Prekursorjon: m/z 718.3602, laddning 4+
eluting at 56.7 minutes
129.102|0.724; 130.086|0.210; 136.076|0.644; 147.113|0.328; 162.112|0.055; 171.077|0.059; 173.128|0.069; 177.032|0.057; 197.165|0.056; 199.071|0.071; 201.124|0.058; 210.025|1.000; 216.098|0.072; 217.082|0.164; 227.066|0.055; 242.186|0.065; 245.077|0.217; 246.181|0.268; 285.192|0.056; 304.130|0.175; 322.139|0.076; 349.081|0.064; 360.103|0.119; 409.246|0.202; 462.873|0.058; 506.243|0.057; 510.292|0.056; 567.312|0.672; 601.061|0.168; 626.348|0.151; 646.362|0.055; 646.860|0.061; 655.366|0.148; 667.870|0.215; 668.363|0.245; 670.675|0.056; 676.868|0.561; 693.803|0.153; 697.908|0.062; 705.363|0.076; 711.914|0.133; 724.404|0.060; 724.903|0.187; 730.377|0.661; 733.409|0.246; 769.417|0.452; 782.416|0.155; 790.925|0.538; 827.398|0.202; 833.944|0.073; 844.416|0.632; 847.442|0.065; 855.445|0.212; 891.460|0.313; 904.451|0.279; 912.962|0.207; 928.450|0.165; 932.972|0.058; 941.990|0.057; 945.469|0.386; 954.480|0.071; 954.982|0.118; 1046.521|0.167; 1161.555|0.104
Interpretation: KIK(+43.01)STRPYSFTLDEDTTNYGTYVK (40%); else (+43.01)-KIKSTRPYSFTLDEDTTNYGTYVK (20%); else K(+43.01)IKSTRPYSFTLDEDTTNYGTYVK (20%); else none of these (20%)
The doubt is over which residue is modified.
Interpreted peaks under the best match:
147.113 → y1
246.181 → y2
409.246 → y3
510.292 → y4
567.312 → y5
730.377 → y6
844.416 → y7
945.469 → y8
1046.521 → y9
1161.555 → y10
242.186 → b2
201.124 → b5 3+
626.348 → b10 2+
676.868 → b11 2+
733.409 → b12 2+
790.925 → b13 2+
855.445 → b14 2+
912.962 → b15 2+
129.102 → y1-H2O
130.086 → y1-NH3
827.398 → y7-NH3
928.450 → y8-NH3
667.870 → b11-H2O 2+
668.363 → b11-NH3 2+
724.404 → b12-H2O 2+
724.903 → b12-NH3 2+
782.416 → b13-NH3 2+
904.451 → b15-NH3 2+
954.480 → b16-H2O 2+
954.982 → b16-NH3 2+
199.071 → internal DT-H2O
216.098 → internal TN
217.082 → internal DT
227.066 → internal DE-H2O
245.077 → internal DE
285.192 → internal IK(+43.01)
304.130 → internal YGT-H2O
322.139 → internal YGT
360.103 → internal DED
136.076 → imm(Y)

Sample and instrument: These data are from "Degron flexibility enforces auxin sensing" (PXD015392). Sample organism: Arabidopsis thaliana. In vitro ubiquitylation reactions stopped with urea, reduced and alkylated (or not), trypsin digested, desalted; C18 nano-LC 120 min gradient on Q Exactive Plus, Top10 DDA HCD; GG/LRGG remnant search. The proteins underwent trypsin digestion. Analysis was carried out on Q Exactive Plus.